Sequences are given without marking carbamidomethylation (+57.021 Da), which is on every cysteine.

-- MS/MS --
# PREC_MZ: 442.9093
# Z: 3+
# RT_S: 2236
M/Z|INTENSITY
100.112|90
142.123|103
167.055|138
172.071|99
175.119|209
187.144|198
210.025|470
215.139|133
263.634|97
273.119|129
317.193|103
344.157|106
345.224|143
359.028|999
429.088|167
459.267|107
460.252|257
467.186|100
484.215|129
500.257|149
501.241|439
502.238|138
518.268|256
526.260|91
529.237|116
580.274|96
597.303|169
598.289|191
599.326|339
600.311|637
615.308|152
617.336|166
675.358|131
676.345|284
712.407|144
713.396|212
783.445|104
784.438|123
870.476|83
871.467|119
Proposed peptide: no peptide assigned

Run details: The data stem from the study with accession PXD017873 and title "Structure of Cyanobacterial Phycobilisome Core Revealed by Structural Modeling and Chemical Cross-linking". Material from Synechocystis sp. PCC 6803 substr. GT-S was analysed. Recorded for this sample: treatment: BS3 chemical cross-linking. Protease used: trypsin. Instrument for these spectra: Q Exactive HF.